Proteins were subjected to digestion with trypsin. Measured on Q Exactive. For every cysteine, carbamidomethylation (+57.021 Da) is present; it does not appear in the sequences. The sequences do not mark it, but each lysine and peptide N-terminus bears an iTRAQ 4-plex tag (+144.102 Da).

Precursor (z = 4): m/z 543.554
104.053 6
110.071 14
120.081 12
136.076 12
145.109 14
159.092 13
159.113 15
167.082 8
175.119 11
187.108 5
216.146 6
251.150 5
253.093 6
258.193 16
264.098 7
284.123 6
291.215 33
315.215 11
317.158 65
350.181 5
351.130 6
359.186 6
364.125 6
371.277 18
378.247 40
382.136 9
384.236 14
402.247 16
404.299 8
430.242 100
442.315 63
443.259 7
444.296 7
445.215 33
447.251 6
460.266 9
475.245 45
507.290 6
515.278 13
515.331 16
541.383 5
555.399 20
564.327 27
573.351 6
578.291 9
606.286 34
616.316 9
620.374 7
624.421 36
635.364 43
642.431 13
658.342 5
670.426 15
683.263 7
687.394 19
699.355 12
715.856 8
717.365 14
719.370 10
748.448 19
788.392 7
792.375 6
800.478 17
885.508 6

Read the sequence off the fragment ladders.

For precursor m/z 543.554 and charge 4+: neutral mass 2170.187 Da.

y series, reading in from the C-terminus, initial value water plus a proton (19.018):
y1 291.215: +272.197 = K(+144.10)
y2 378.247: +87.032 = S
y3 564.327: +186.080 = W
y4 635.364: +71.037 = A
y5 748.448: +113.084 = L/I
y6 885.508: +137.060 = H
Interval from the last y ion to the full peptide (MH+): 1285.69 = a gap that this step does not resolve

We read the b series from the N-terminus, starting from a proton (1.007):
b1 258.193: +257.186 = L/I with the terminal +144.10
b2 371.277: +113.084 = L/I
b3 442.315: +71.038 = A
b4 555.399: +113.084 = L/I
b5 642.431: +87.032 = S

From b 642.431, y 885.508 and the neutral mass: 644.26 = a gap that this step does not resolve

So far the sequence reads LLALS{644.26}HLAWSK, with masses in place of the unread parts. I and L are not distinguished.

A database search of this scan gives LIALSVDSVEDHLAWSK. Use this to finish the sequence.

VDSVED weighs 644.265, for the gap of 644.26.
The peptide's calculated mass is 2170.188 Da.

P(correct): 99%
Fragment ions:
mz,ion
110.071,H immonium
145.109,tag ion
159.092,W immonium
258.193,b1
291.215,y1
364.125,internal EDH-H2O
371.277,b2
378.247,y2
382.136,internal EDH
442.315,b3
443.259,y6(2+)
555.399,b4
564.327,y3
624.421,b5-H2O
635.364,y4
642.431,b5
658.342,y10(2+)
715.856,y11(2+)
748.448,y5
885.508,y6